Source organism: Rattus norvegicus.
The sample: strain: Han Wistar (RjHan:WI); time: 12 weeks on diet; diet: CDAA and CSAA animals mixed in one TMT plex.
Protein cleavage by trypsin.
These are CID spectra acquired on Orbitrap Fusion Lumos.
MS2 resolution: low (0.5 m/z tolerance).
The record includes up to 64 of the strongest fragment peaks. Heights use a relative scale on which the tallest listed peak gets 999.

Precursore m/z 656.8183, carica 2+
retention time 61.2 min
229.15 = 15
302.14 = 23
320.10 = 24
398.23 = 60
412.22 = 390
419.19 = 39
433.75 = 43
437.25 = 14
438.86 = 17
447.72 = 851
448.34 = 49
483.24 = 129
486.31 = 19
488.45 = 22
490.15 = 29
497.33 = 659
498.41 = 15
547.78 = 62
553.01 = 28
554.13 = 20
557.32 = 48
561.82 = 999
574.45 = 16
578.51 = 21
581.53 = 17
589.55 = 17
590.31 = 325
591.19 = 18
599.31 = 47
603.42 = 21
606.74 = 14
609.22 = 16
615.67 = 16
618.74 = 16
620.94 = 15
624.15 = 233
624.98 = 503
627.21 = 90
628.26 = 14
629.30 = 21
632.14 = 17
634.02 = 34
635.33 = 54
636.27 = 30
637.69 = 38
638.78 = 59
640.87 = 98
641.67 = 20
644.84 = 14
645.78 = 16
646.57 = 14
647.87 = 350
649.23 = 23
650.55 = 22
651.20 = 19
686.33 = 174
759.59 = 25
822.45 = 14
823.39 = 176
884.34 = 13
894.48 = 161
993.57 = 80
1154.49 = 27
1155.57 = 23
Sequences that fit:
1) (tmt)-QQAEHAVEGD | 0.99
Modifications: a TMT 6/10/11-plex tag on the N-terminus
Chemical formula: C51[13C]4H86N15[15N]O21
Theoretical neutral mass: 1311.6258 Da
Error: -2.9 ppm
Bonds covered: 7 of 9
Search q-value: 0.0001
Species: Rattus norvegicus
Termini: one end was not made by the enzyme
Order not fixed by the main ion series: Q1-A3
Fragment ions:
229.15 = 15 unassigned
302.14 = 23 y3-H2O
320.10 = 24 y3
398.23 = 60 unassigned
412.22 = 390 b5(2+)
419.19 = 39 y4
433.75 = 43 unassigned
437.25 = 14 unassigned
438.86 = 17 unassigned
447.72 = 851 b6(2+)
448.34 = 49 unassigned
483.24 = 129 unassigned
486.31 = 19 unassigned
488.45 = 22 unassigned
490.15 = 29 y5
497.33 = 659 b7(2+)
498.41 = 15 unassigned
547.78 = 62 unassigned
553.01 = 28 unassigned
554.13 = 20 unassigned
557.32 = 48 b3
561.82 = 999 b8(2+)
574.45 = 16 unassigned
578.51 = 21 unassigned
581.53 = 17 unassigned
589.55 = 17 unassigned
590.31 = 325 b9(2+)
591.19 = 18 unassigned
599.31 = 47 unassigned
603.42 = 21 unassigned
606.74 = 14 unassigned
609.22 = 16 unassigned
615.67 = 16 unassigned
618.74 = 16 unassigned
620.94 = 15 unassigned
624.15 = 233 unassigned
624.98 = 503 unassigned
627.21 = 90 y6
628.26 = 14 y6 isotope
629.30 = 21 unassigned
632.14 = 17 unassigned
634.02 = 34 unassigned
635.33 = 54 unassigned
636.27 = 30 unassigned
637.69 = 38 unassigned
638.78 = 59 unassigned
640.87 = 98 unassigned
641.67 = 20 unassigned
644.84 = 14 unassigned
645.78 = 16 unassigned
646.57 = 14 unassigned
647.87 = 350 parent-H2O(2+)
649.23 = 23 unassigned
650.55 = 22 unassigned
651.20 = 19 unassigned
686.33 = 174 b4
759.59 = 25 unassigned
822.45 = 14 unassigned
823.39 = 176 b5
884.34 = 13 unassigned
894.48 = 161 b6
993.57 = 80 b7
1154.49 = 27 unassigned
1155.57 = 23 unassigned